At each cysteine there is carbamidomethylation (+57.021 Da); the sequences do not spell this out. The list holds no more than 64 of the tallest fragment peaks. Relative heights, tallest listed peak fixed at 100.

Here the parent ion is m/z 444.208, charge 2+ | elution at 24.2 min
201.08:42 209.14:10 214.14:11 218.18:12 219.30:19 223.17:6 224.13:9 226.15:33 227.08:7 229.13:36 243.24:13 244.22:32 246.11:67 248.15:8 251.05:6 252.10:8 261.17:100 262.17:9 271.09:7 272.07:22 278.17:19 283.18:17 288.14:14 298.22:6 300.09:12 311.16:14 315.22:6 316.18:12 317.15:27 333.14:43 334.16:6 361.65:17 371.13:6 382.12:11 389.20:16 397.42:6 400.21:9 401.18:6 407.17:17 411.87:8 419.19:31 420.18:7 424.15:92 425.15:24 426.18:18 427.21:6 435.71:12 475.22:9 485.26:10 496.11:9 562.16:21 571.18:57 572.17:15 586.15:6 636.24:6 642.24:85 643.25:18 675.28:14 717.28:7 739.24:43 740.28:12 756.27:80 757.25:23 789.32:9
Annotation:
m/z 261.17: y2 +NK
m/z 424.15: y3 +Y
m/z 571.18: y4 +F
m/z 642.24: y5 +A
m/z 756.27: y6 +N
m/z 246.11: b2 +MN
m/z 317.15: b3 +A
m/z 407.17: y3-NH3
m/z 300.09: b3-NH3
m/z 218.18: a2
m/z 425.15: y3 M+1
m/z 572.17: y4 M+1
m/z 643.25: y5 M+1
m/z 757.25: y6 M+1
Peptide call: MNAFYNK
Assignment confidence: 99%
PTMs: none
Chemical formula: C40H58N10O11S
Theoretical neutral mass: 886.4007 Da
Share of listed intensity explained: 47%
Source protein: Putative tRNA-binding protein YtpR (ytpR, O34943)
Taxon: Bacillus subtilis
Residues whose order the peaks leave open: N6-K7

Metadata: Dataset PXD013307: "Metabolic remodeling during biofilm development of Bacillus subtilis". Sample source (organism): Bacillus subtilis subsp. subtilis NCIB 3610 = ATCC 6051 = DSM 10. Sample details: strain: NCIB 3610; material: pellicle biofilm cells; time: 28 h. Digestion protease: trypsin. The technique used to fragment the peptides was HCD. Fragment tolerance: 0.5 m/z.